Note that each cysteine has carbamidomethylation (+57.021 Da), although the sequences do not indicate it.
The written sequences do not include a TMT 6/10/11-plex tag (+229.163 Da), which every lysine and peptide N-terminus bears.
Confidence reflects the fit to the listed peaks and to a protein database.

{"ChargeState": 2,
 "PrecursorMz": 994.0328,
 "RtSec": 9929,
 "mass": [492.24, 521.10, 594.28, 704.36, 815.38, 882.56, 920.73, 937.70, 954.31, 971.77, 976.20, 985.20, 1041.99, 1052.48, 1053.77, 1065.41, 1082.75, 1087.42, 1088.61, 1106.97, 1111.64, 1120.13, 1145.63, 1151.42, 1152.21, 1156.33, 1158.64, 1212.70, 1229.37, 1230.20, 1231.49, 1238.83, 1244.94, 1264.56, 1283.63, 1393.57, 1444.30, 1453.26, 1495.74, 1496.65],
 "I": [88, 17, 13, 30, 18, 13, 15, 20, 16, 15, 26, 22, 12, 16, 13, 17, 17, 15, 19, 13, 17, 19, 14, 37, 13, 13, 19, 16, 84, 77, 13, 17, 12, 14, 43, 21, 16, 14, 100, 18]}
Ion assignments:
594.28 → y_3 +FAK
1111.64 → y_7
1212.70 → y_8 +T
1283.63 → y_9 +A
1495.74 → y_11 +PD
492.24 → b_2 +FD
704.36 → b_4 +PD
1151.42 → b_8
1264.56 → b_9 +I
1393.57 → b_10 +E
985.20 → parent-18^2
1496.65 → y_11+i
Rank 1: FDPDATQFIEFAK
Confidence in the match: 0.99
Elemental formula: C88[13C]8H141N17[15N]2O26; Calculated monoisotopic mass: 1986.0504 Da; Precursor mass error: +0.3 ppm; Intensity explained: 42%; Cleavages seen: 7 of 12; Protein: Sodium channel protein type 2 subunit alpha (SCN2A, Q99250); Position in protein: 1805-1817; Residues whose order the peaks leave open: F1-D2, P3-D4, Q7-F8, F11-K13

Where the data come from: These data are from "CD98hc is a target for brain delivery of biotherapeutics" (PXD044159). Biological source: Homo sapiens. The peptides come from proteins digested with trypsin. Fragmentation was carried out by CID, with Orbitrap Fusion as the instrument. Expect fragment mass errors of up to 0.5 m/z.